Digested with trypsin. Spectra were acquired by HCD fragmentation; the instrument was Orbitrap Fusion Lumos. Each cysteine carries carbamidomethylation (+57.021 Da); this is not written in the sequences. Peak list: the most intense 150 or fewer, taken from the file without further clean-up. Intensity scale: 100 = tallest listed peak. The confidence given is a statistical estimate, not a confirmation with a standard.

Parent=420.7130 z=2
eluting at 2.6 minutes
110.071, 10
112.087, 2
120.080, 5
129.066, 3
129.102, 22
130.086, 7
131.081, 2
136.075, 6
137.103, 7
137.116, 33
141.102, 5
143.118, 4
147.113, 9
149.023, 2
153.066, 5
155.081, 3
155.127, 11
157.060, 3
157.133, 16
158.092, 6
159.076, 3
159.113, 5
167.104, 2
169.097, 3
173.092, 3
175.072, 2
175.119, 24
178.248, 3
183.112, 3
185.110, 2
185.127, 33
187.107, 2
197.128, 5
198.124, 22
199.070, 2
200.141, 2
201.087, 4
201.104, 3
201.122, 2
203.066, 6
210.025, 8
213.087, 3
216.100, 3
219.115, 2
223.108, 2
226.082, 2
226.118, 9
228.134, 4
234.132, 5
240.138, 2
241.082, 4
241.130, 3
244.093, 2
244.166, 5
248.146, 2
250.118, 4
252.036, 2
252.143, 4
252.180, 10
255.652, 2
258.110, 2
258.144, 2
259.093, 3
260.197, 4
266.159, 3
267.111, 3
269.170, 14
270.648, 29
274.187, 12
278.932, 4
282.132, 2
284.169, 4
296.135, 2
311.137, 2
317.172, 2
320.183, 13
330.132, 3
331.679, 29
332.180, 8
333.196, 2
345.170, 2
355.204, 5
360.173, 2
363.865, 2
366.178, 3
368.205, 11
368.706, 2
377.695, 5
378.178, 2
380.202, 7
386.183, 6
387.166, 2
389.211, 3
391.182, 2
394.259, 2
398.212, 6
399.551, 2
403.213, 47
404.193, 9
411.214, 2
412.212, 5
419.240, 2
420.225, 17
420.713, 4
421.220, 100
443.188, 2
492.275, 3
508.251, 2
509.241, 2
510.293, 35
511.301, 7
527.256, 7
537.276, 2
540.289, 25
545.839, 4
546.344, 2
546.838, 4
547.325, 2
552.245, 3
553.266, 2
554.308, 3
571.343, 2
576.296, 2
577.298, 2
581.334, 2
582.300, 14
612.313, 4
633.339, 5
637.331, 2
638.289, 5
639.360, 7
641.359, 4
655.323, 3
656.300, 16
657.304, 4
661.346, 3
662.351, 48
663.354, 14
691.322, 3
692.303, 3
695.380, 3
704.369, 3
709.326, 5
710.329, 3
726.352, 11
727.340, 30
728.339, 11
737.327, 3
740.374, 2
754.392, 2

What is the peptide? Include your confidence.
LAEEENK(+8.01)
Probability correct: 99%

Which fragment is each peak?
155.127 y1, 269.170 y2, 398.212 y3, 527.256 y4, 656.300 y5, 727.340 y6, 185.127 b2, 137.116 y1-H2O, 252.143 y2-NH3, 380.202 y3-H2O, 509.241 y4-H2O, 638.289 y5-H2O, 709.326 y6-H2O, 157.133 a2, 420.713 precursor(2+), 657.304 y5 M+1, 710.329 y6-H2O M+1, 728.339 y6 M+1

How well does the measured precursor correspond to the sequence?
The deviation from the calculated m/z of 420.7131 is -0.2 ppm.